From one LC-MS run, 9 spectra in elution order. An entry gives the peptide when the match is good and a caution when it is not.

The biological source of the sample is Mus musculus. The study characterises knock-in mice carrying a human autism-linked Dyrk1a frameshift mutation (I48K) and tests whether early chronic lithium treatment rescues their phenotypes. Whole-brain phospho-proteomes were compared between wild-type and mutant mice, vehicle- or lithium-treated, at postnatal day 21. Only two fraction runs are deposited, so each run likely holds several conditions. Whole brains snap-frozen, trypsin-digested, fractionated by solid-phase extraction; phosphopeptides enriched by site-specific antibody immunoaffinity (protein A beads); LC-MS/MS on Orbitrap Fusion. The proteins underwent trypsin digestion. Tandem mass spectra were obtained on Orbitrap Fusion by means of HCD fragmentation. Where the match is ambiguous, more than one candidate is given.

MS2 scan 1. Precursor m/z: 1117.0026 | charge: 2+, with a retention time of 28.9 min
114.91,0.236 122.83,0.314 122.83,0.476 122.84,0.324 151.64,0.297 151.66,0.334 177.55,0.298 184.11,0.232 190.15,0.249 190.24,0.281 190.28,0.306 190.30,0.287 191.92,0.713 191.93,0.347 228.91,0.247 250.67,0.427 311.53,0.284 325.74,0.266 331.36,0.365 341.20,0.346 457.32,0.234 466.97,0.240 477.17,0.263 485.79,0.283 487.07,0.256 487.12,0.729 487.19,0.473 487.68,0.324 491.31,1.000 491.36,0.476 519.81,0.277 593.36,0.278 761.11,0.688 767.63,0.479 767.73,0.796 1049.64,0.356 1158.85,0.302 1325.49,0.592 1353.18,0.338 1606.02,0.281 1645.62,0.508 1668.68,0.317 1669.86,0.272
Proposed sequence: no peptide assigned
Measured neutral mass: 2231.991 Da

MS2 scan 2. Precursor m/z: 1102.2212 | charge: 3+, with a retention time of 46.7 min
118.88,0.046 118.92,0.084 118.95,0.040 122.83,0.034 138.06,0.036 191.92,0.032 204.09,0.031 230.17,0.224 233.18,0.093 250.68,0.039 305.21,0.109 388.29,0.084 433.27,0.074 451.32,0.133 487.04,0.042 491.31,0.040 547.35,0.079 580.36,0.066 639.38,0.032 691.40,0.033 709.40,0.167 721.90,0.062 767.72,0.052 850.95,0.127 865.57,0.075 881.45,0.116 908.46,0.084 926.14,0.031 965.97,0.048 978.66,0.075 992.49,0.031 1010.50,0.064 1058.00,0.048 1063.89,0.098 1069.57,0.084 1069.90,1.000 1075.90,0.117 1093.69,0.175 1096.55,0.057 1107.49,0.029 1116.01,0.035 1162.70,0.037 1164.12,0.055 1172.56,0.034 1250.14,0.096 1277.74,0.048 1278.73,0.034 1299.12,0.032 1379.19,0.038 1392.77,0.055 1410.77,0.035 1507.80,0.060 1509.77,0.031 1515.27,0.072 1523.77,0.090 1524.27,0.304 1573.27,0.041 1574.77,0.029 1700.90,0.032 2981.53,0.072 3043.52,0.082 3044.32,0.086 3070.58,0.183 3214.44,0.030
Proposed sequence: [TMTpro]-TEGENC[Carbamidomethyl]T[Phospho]VLDAQAGFSFDLSLLTK[TMTpro], probability 35%; alternatively [TMTpro]-TEGENC[Carbamidomethyl]TVLDAQAGFS[Phospho]FDLSLLTK[TMTpro], probability 20%
Measured neutral mass: 3303.642 Da
Annotation (first sequence):
1093.69: y7
451.32: y1
305.21: intact tag
547.35: y7++
978.66: y6
865.57: y5
1096.55: p-NH3+++

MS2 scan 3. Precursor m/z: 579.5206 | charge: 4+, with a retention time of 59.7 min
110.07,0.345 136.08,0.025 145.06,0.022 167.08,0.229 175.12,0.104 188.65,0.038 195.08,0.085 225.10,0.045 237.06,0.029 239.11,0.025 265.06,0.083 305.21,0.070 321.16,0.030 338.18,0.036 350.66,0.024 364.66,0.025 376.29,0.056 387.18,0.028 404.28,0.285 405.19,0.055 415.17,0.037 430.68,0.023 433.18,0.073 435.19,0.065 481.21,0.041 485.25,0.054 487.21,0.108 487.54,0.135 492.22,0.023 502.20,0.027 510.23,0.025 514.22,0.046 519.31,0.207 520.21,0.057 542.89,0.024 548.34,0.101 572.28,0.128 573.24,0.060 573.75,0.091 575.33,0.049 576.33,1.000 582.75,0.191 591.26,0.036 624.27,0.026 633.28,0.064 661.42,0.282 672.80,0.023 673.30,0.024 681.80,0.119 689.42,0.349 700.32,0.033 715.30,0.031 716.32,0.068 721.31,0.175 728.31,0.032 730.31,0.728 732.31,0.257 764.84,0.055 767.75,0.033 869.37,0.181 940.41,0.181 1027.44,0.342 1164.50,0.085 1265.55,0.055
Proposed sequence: no peptide assigned
Measured neutral mass: 2314.053 Da

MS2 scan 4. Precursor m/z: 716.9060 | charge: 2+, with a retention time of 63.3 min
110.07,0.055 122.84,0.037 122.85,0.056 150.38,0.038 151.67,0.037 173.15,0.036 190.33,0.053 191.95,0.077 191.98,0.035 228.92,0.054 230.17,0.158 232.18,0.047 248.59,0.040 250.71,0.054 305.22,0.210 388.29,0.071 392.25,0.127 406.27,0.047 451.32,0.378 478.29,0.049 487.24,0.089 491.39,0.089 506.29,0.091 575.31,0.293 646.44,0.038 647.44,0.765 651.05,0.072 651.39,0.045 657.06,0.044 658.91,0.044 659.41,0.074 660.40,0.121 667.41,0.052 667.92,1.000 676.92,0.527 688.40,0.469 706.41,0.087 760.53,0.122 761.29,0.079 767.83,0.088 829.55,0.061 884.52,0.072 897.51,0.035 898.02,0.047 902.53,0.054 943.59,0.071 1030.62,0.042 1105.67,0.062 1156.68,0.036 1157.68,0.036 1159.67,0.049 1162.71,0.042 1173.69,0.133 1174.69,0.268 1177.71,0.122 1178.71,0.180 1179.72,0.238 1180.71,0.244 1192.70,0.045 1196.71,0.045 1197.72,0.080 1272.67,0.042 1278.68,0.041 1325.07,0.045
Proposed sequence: [TMTpro]-SNS[Phospho]LPVK[TMTpro], probability 80%
Measured neutral mass: 1431.797 Da
Annotation:
667.92: p-H3PO4++
647.44: y3
688.40: b4-H3PO4
451.32: y1
575.31: b3-H3PO4
305.22: intact tag
392.25: b1
760.53: y4
506.29: b2
884.52: b6-H3PO4
943.59: y6-H3PO4
829.55: y5-H3PO4
478.29: a2

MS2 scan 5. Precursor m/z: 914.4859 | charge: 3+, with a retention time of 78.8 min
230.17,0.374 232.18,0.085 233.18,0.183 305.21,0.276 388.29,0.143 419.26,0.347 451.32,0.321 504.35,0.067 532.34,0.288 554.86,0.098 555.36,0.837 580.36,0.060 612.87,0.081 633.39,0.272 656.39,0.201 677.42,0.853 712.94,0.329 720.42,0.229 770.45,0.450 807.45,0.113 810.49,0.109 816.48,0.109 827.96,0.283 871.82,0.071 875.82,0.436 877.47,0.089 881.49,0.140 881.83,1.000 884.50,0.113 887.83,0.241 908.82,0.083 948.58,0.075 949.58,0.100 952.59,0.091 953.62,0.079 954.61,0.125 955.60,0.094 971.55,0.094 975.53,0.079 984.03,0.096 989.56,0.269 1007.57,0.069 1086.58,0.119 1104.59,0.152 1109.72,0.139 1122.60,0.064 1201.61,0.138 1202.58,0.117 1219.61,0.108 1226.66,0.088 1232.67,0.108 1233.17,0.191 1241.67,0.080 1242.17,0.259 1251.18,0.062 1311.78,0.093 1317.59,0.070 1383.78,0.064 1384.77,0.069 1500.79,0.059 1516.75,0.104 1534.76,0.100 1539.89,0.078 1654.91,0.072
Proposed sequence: no confident match
Measured neutral mass: 2740.436 Da

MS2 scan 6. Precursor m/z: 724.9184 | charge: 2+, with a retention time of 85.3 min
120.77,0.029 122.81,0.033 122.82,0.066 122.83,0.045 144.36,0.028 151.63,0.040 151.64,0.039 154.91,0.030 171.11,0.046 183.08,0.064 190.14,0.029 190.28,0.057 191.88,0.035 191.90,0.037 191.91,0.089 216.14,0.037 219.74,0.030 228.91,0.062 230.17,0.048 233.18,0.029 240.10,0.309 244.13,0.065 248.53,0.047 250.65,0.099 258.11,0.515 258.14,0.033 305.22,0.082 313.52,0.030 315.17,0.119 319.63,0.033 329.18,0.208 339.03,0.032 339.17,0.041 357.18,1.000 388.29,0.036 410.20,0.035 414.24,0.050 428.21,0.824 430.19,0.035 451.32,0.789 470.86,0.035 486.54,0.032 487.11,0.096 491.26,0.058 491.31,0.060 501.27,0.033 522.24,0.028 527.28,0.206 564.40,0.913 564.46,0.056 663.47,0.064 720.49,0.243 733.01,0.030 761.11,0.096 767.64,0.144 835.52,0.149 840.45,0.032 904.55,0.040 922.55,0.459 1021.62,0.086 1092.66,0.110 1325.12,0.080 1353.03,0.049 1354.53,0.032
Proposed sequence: [Acetyl]-ASGVAVSDGVIK[TMTpro], probability 99%
Protein: Cofilin-1 (Cfl1, P18760)
Measured neutral mass: 1447.822 Da
Annotation:
357.18: b4
564.40: y2
428.21: b5
451.32: y1
258.11: b3
922.55: y6
240.10: b3-H2O
720.49: y4
329.18: a4
527.28: b6
835.52: y5
315.17: internal-SGVA
1092.66: y8
1021.62: y7
305.22: intact tag
244.13: internal-SGV
663.47: y3
183.08: b2-H2O
171.11: internal-VA
339.17: b4-H2O
904.55: y6-H2O
410.20: b5-H2O
258.14: internal-AVS

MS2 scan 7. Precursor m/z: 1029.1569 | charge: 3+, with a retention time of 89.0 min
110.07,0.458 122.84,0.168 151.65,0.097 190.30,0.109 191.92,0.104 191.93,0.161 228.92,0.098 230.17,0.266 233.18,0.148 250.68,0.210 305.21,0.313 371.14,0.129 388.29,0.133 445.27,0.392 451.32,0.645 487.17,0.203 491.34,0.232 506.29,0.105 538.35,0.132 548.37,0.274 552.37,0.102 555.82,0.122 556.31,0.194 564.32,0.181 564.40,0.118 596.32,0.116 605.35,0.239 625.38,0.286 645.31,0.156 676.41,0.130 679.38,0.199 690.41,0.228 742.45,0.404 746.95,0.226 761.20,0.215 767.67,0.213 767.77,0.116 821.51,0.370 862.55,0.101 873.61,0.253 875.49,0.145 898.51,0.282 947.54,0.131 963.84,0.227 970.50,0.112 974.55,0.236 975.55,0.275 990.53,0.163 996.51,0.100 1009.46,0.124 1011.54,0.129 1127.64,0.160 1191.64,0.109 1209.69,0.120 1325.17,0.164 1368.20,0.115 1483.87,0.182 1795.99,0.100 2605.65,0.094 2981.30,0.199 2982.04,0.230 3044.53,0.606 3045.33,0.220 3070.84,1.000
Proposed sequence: [TMTpro]-AS[Phospho]PC[Carbamidomethyl]PS[Phospho]PGSC[Carbamidomethyl]HPPNSSGAPVLIK[TMTpro], probability 85%
Protein: Neuronal acetylcholine receptor subunit alpha-4 (Chrna4, O70174)
Measured neutral mass: 3084.449 Da
Annotation:
451.32: y1
110.07: Imm-H
742.45: y12++
445.27: b2-H3PO4
305.21: intact tag
873.61: y5
1483.87: y12
1011.54: y17++
564.40: y2

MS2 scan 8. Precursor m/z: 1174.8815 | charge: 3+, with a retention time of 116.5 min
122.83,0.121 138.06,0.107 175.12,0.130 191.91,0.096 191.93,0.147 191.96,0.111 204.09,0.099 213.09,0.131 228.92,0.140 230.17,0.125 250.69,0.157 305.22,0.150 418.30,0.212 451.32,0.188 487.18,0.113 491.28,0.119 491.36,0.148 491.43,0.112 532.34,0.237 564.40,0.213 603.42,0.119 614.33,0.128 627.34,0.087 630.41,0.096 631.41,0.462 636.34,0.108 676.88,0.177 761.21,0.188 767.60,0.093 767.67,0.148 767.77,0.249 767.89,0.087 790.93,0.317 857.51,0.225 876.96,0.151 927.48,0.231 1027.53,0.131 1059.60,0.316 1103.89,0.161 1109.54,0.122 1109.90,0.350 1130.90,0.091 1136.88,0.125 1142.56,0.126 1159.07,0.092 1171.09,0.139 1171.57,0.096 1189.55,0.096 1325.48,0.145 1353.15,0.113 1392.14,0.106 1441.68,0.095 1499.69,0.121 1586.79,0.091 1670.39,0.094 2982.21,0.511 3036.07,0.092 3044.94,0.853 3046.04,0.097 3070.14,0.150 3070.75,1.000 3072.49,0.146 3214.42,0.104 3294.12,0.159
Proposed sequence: unknown
Measured neutral mass: 3521.623 Da

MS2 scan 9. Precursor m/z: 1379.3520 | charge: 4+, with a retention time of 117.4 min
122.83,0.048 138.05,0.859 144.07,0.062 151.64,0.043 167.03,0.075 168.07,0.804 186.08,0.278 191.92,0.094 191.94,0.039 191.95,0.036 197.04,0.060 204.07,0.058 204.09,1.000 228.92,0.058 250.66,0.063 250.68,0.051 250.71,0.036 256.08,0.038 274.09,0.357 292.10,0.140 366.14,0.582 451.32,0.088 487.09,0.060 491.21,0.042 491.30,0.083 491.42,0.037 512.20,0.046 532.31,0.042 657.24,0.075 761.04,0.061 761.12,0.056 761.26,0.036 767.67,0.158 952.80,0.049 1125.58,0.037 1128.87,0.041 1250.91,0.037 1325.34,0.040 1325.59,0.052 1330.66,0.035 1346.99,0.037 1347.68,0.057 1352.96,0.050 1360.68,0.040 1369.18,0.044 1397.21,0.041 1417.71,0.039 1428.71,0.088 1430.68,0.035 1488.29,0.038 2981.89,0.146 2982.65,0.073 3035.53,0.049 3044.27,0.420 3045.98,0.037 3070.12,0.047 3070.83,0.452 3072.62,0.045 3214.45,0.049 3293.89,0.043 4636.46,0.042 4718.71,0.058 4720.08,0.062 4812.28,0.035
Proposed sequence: unknown
Measured neutral mass: 5513.379 Da